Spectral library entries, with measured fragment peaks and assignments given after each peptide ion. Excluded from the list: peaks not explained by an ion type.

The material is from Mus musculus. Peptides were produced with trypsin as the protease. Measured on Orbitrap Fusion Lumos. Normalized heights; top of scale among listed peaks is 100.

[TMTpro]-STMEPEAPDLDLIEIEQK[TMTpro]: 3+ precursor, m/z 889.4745
[185.092, 8%][PD-CO internal] [199.107, 6%][EP-CO internal] [201.123, 7%][DL-CO internal] [213.086, 29%][PD internal] [227.102, 21%][EP internal] [229.118, 5%][DL internal] [243.134, 6%][IE internal] [298.139, 12%][PEA internal]
[305.214, 26%][cleaved tag] [326.170, 9%][PDL internal] [356.145, 7%][EPE internal] [392.245, 7%][b1] [441.197, 72%][PDLD internal] [451.319, 56%][y1] [493.293, 16%][b2] [554.281, 8%][PDLDL internal]
[561.368, 7%][y2-H2O] [579.378, 27%][y2] [624.333, 23%][b3] [690.411, 6%][y3-H2O] [708.419, 24%][y3] [725.383, 13%][a4] [753.376, 100%][b4] [821.503, 8%][y4]
[950.548, 7%][y5] [979.470, 46%][b6] [1022.513, 6%][a7] [1050.507, 74%][b7] [1262.590, 7%][b9]
Conf.: confident, 99%

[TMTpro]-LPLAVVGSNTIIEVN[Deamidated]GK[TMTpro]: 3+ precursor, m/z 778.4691
[197.128, 2%][TI-H2O internal] [198.087, 7%][NT-H2O internal] [199.180, 3%][II-CO internal] [215.138, 3%][TI internal] [216.097, 5%][NT internal] [227.175, 2%][II internal] [243.133, 6%][IE internal] [259.103, 2%][GSN internal]
[285.119, 5%][SNT-H2O internal] [303.129, 3%][SNT internal] [305.214, 10%][cleaved tag] [360.151, 5%][GSNT internal] [381.249, 3%][PLAV internal] [390.303, 11%][a1] [418.298, 63%][b1] [451.320, 19%][y1]
[508.341, 38%][y2] [515.351, 2%][b2] [600.439, 3%][a3] [623.368, 58%][y3] [628.435, 25%][b3] [671.478, 3%][a4] [699.472, 100%][b4] [704.421, 3%][y4-H2O]
[722.436, 20%][y4] [770.544, 2%][a5] [798.540, 90%][b5] [833.467, 4%][y5-H2O] [851.478, 10%][y5] [897.609, 39%][b6] [954.629, 11%][b7] [964.562, 13%][y6]
[1041.661, 10%][b8] [1155.710, 3%][b9] [1238.742, 28%][b10-H2O] [1256.753, 15%][b10]
Conf.: confident, 99%

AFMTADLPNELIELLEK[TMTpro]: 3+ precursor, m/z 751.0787
[120.081, 21%][Imm-F] [191.118, 27%][a2] [199.180, 8%][LI-CO internal] [212.103, 16%][PN internal] [215.139, 11%][EL-CO internal] [219.112, 26%][b2] [227.175, 6%][LI internal] [233.095, 6%][MT internal]
[243.134, 15%][EL internal] [244.092, 4%][NE internal] [288.119, 7%][TAD internal] [305.214, 14%][cleaved tag] [341.145, 41%][PNE internal] [350.153, 5%][b3] [356.218, 5%][ELI internal] [357.175, 5%][NEL internal]
[419.159, 7%][MTAD internal] [433.190, 6%][b4-H2O] [451.200, 7%][b4] [451.319, 90%][y1] [454.229, 38%][LPNE internal] [562.351, 20%][y2-H2O] [567.313, 14%][PNELI internal] [580.362, 100%][y2]
[619.253, 6%][b6-H2O] [637.264, 8%][b6] [693.445, 52%][y3] [696.355, 14%][PNELIE internal] [732.337, 10%][b7-H2O] [806.529, 19%][y4] [917.560, 6%][y5-H2O] [935.570, 17%][y5]
[1048.654, 7%][y6] [1072.472, 9%][b10-H2O] [1090.484, 18%][b10] [1185.549, 5%][b11-H2O] [1203.568, 6%][b11]
Conf.: confident, 99%

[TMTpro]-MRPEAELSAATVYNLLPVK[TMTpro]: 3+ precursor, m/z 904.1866
[136.075, 22%][Imm-Y] [169.133, 11%][PV-CO internal] [197.128, 5%][PV internal] [227.102, 8%][PE internal] [278.113, 12%][YN internal] [305.214, 28%][cleaved tag] [377.180, 4%][VYN internal] [436.255, 4%][b1]
[451.319, 78%][y1] [501.254, 4%][b6-NH3++] [550.387, 13%][y2] [592.354, 4%][b2] [647.440, 100%][y3] [760.525, 11%][y4] [1018.528, 5%][b6] [1218.645, 25%][b8]
[1261.687, 6%][a9] [1289.682, 43%][b9] [1332.717, 5%][a10] [1360.719, 65%][b10] [1433.772, 7%][a11] [1434.771, 8%][a11 isotope] [1443.756, 86%][b11-H2O] [1461.766, 67%][b11]
[1542.825, 28%][b12-H2O]
Conf.: confident, 99%

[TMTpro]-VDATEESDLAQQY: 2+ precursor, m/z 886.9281
[136.075, 16%][Imm-Y] [182.081, 28%][y1] [292.129, 48%][y2-H2O] [293.113, 35%][y2-NH3] [305.214, 24%][cleaved tag] [310.139, 12%][y2] [376.287, 10%][a1] [404.282, 34%][b1]
[420.187, 15%][y3-H2O] [519.309, 39%][b2] [590.346, 36%][b3] [673.383, 22%][b4-H2O] [691.393, 56%][b4] [802.424, 11%][b5-H2O] [820.436, 56%][b5] [949.479, 24%][b6]
[1133.527, 9%][b8-H2O] [1151.537, 100%][b8] [1264.618, 13%][b9]
Conf.: confident, 99%